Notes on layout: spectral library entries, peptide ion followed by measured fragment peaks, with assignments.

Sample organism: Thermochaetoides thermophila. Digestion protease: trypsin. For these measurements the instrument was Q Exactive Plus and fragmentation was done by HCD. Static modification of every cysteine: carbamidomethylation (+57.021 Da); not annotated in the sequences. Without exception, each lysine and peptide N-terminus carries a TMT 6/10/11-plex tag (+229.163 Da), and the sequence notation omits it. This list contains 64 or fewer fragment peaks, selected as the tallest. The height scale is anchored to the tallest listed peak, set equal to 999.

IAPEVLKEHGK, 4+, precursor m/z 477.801
110.071 [400] [imm. H],
173.472 [56],
175.118 [54],
230.170 [563] [tag ion],
248.180 [66],
255.144 [76],
256.175 [80],
273.211 [52],
285.681 [278] [y3++],
301.206 [84],
315.259 [79] [a1],
320.695 [55],
330.270 [55],
341.197 [69] [y4-H2O++],
343.253 [184] [b1],
350.201 [44] [y4++],
376.274 [110] [y1],
386.259 [87],
390.584 [103] [y6+++],
414.290 [731] [b2],
423.608 [101] [y7+++],
433.296 [999] [y2],
471.348 [108] [internal LK],
473.298 [130] [parent-H2O++++],
473.549 [80] [parent-NH3++++],
483.306 [62],
487.306 [103] [internal KE],
492.972 [56],
498.972 [101] [y9+++],
522.650 [58] [y10+++],
528.831 [480] [y5++],
569.367 [70],
570.355 [410] [y3],
570.415 [68] [internal VLK],
584.357 [58],
584.692 [104],
585.027 [176],
585.370 [535] [y6++],
585.694 [132],
591.404 [54],
600.391 [83] [internal LKE],
605.401 [308] [b7++],
612.391 [94] [a4],
634.907 [216] [y7++],
639.383 [47],
640.385 [978] [b4],
652.413 [57],
653.416 [139],
655.924 [136],
669.922 [492] [b8++],
681.392 [46] [y4-H2O],
681.446 [49],
682.451 [110],
699.393 [168] [y4],
711.459 [67] [a5],
738.452 [54] [b9++],
739.454 [447] [b5],
747.957 [114] [y9++],
783.476 [61] [y10++],
796.493 [103],
798.498 [114],
852.535 [65] [b6],
902.537 [53],
1015.618 [45]
P(correct): 0.99

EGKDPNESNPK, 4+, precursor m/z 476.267
102.055 [36] [imm. E],
167.055 [24],
173.470 [34],
175.118 [19],
202.082 [15] [internal SN],
212.103 [39] [internal PN],
225.043 [30],
230.170 [119] [tag ion],
237.167 [289] [y2++],
239.094 [66],
242.159 [18],
248.180 [35],
277.162 [176],
295.102 [52],
299.061 [43],
313.113 [18],
341.144 [19] [internal PNE],
359.211 [24] [b1],
369.121 [52],
373.251 [19],
376.275 [233] [y1],
378.244 [16] [b3-H2O++],
386.259 [15],
387.248 [80] [b3++],
393.139 [26],
395.762 [17],
408.770 [32],
410.223 [19],
421.759 [15],
435.757 [37] [b4-H2O++],
444.261 [91],
444.762 [999] [b4++],
449.297 [20],
471.294 [15],
472.323 [26],
473.327 [804] [y2],
492.792 [19],
493.289 [109] [b5++],
501.803 [28],
536.312 [59],
542.349 [17],
549.809 [44],
550.310 [468] [b6++],
587.370 [60] [y3],
593.301 [15],
598.338 [26],
600.834 [106],
606.321 [20] [b7-NH3++],
614.328 [19],
614.831 [252] [b7++],
640.828 [19],
644.350 [44],
648.845 [21],
649.342 [145] [b8-H2O++],
657.854 [24],
658.347 [112] [b8++],
666.860 [45],
674.405 [27] [y4],
701.367 [26],
706.859 [26] [b9-NH3++],
715.368 [71] [b9++],
731.390 [34],
795.465 [21],
888.523 [27] [b4]
P(correct): 0.99